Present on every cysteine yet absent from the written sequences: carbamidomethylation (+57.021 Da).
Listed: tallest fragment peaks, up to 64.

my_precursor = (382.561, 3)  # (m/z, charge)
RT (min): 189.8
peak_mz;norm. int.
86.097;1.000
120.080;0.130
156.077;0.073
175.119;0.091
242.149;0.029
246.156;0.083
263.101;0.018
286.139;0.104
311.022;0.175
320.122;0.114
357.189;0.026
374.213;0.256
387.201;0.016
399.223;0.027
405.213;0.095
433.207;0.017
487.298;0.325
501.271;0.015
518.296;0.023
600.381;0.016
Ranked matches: {"FDGLLILQAR": "high"}
Mods: none; Share of listed intensity explained: 89%; From protein: 33 kDa chaperonin (hslO, Q88R81); Location: 64-73; Precursor neutral mass: 1144.661 Da
Marked peaks: 86.097 -> immonium L/I, 120.080 -> immonium F, 175.119 -> y1, 242.149 -> int LQ, 246.156 -> y2, 263.101 -> b2, 286.139 -> int DGL, 320.122 -> b3, 357.189 -> y3-NH3, 374.213 -> y3, 399.223 -> int DGLL, 405.213 -> a4, 433.207 -> b4, 487.298 -> y4, 600.381 -> y5

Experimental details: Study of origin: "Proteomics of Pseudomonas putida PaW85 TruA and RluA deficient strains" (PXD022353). Source species: Pseudomonas putida KT2440. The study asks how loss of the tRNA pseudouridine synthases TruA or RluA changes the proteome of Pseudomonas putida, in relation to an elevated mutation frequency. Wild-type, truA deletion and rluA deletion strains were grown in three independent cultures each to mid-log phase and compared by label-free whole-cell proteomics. Sample conditions: strain: PaW85 (KT2440 isogenic); material: whole cells; genotype: truA deletion; medium: M9 glucose + casamino acids; time: mid-log phase. Peptides were produced with trypsin as the protease. Instrument | LTQ Orbitrap XL.